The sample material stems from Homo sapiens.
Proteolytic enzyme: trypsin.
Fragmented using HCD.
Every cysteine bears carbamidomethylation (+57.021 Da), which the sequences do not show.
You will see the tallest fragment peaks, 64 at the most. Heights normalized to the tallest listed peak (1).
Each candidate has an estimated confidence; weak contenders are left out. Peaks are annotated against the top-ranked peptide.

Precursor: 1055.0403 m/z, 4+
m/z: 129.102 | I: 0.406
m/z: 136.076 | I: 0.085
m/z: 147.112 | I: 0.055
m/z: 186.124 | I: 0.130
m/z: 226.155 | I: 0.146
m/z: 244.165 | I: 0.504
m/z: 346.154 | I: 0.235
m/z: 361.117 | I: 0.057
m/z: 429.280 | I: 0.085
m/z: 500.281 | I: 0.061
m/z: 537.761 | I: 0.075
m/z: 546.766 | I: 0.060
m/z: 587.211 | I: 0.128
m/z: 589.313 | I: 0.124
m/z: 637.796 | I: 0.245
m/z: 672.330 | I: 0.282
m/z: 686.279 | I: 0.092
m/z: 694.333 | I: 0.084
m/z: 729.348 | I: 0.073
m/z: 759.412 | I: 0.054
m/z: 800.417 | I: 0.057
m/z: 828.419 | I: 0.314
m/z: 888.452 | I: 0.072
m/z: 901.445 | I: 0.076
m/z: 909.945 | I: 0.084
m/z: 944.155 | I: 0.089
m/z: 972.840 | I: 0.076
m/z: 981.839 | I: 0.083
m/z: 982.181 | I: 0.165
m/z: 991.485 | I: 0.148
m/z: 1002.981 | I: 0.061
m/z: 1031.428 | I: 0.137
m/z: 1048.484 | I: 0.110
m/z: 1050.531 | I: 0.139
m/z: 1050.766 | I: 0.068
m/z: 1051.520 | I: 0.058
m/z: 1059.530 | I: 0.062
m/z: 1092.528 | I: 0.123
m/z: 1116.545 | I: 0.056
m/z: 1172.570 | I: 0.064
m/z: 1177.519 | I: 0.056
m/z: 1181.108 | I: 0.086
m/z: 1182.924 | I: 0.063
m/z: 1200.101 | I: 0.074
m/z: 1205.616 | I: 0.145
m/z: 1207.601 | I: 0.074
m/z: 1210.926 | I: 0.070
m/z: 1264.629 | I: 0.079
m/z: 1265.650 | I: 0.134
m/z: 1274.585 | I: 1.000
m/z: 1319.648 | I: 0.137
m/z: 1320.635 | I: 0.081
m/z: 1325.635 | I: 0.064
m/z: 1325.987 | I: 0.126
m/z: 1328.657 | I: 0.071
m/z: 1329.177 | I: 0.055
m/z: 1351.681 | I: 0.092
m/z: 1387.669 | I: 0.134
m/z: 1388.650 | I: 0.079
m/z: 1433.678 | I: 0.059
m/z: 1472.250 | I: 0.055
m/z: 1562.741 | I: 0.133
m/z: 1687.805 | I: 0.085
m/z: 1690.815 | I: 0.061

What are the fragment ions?
129.10 → y1-H2O
136.08 → imm. Y
147.11 → y1
186.12 → b3^2
226.16 → y2-H2O
244.17 → y2
346.15 → internal CGK
361.12 → internal CEA
429.28 → y4
500.28 → b4
537.76 → b10-H2O^2
546.77 → b10^2
587.21 → internal PECEA
589.31 → y5
637.80 → y11^2
672.33 → b6
686.28 → internal PECEAV
694.33 → y12^2
729.35 → b7
759.41 → y7
800.42 → y21^3
828.42 → b8
888.45 → y8
901.45 → b24^3
909.95 → b16^2
944.16 → b25^3
981.84 → b26^3
982.18 → b26^3 iso1
991.49 → b9
1002.98 → b17^2
1048.48 → y9
1050.53 → y19^2
1050.77 → p-NH3^4
1059.53 → b18^2
1092.53 → b10
1116.55 → b19^2
1177.52 → y10
1200.10 → y21^2
1205.62 → b11
1207.60 → b21-NH3^2
1265.65 → b22^2
1274.59 → y11
1319.65 → b12
1351.68 → b24^2
1387.67 → y12
1433.68 → b13
1472.25 → b26^2
1562.74 → b14
1687.81 → y15
1690.82 → b15

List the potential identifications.
  LRTEGDGVYTLNNEKQWINKAVGDKLPECEAVCGKPK (prob. 0.99)

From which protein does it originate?
Haptoglobin (HP, P00738), residues 117 to 153.